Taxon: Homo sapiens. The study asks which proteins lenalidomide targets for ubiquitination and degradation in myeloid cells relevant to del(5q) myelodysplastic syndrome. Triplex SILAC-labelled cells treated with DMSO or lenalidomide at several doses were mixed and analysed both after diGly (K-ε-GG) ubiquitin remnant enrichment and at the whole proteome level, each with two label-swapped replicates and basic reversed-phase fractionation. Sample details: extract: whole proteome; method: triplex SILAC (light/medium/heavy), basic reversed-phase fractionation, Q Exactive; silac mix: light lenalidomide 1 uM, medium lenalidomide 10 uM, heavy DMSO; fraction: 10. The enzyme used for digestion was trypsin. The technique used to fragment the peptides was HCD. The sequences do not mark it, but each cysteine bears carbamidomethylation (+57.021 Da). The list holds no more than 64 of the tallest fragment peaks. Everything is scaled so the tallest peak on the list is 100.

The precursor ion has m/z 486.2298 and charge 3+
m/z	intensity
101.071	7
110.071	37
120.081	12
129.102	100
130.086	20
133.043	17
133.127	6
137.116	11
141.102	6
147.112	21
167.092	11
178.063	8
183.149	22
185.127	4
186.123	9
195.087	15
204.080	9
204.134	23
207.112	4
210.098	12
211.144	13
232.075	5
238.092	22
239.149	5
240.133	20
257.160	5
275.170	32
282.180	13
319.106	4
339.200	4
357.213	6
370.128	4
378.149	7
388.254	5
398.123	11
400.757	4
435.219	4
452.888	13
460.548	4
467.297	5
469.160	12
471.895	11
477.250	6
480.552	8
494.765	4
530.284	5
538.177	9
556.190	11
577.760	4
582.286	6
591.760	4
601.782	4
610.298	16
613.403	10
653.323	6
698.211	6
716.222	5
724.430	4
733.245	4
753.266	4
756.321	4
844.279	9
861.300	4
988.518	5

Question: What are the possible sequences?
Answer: [Carbamyl]-GHCASCQKPIAGK (99%)

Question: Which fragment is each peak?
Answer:
101.071  immonium Q
110.071  immonium H
129.102  y1-H2O
130.086  y1-NH3
133.043  immonium C(cam)
147.112  y1
183.149  internal-PI-CO
185.127  internal-IA
186.123  y2-H2O
204.080  internal-CA-CO
204.134  y2
210.098  a2
211.144  internal-PI
232.075  internal-CA
238.092  b2
257.160  y3-H2O
275.170  y3
282.180  internal-PIA
319.106  internal-CAS
339.200  internal-PIAG
370.128  a3
388.254  y4
398.123  b3
452.888  y12+++
467.297  internal-QKPI
469.160  b4
480.552  p-NH3+++
494.765  y9++
530.284  y10++
538.177  b5-H2O
556.190  b5
591.760  b10++
601.782  y11-NH3++
610.298  y11++
613.403  y6
698.211  b6-H2O
716.222  b6
724.430  y7-NH3
844.279  b7
988.518  y9